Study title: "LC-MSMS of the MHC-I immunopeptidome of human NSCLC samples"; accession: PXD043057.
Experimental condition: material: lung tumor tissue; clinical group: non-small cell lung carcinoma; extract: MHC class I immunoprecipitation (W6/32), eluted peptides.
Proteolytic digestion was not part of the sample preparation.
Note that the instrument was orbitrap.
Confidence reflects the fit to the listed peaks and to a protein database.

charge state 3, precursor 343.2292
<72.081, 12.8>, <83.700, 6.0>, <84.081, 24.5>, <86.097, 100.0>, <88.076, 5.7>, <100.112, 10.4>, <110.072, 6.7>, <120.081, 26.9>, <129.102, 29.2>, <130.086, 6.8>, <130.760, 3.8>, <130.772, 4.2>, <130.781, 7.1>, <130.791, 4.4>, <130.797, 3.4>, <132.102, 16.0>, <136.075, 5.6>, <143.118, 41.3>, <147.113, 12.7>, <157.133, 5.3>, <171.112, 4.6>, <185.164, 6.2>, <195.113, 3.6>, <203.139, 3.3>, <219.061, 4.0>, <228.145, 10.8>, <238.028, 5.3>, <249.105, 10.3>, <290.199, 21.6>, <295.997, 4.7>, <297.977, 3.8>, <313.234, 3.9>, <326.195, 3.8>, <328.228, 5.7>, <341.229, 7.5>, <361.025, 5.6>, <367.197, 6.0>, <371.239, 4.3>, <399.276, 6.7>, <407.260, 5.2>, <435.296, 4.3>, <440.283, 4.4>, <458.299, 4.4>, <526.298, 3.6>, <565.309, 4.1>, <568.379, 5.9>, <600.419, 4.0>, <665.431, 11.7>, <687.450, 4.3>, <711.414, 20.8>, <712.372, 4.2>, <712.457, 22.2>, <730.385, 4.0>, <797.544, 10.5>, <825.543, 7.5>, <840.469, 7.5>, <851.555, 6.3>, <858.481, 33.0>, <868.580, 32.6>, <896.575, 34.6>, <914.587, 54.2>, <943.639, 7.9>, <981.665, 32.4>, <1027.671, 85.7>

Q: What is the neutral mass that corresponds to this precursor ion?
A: The expression (m/z − 1.00728) × 3 evaluates to 1026.666 Da.

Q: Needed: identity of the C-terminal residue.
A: Leucine or isoleucine, i.e. L/I.

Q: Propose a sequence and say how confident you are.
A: RALSKRLAL, very strong

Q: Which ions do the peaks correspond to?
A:
m/z 132.102: y1 +L
m/z 203.139: y2 +A
m/z 600.419: y5 +KRL
m/z 687.450: y6 +S
m/z 228.145: b2 +RA
m/z 341.229: b3 +L
m/z 712.457: b6 +SKR
m/z 825.543: b7 +L
m/z 896.575: b8 +A
m/z 440.283: b8-NH3++
m/z 313.234: a3
m/z 797.544: a7
m/z 868.580: a8
m/z 1027.671: precursor
m/z 84.081: K-NH3 immonium
m/z 86.097: L/I immonium

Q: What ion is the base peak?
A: What appears at m/z 86.097 is L/I immonium, namely the immonium ion of leucine or isoleucine.

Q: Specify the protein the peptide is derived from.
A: Protein phosphatase 1 regulatory subunit 21 (PPP1R21, Q6ZMI0), residues 697 to 705.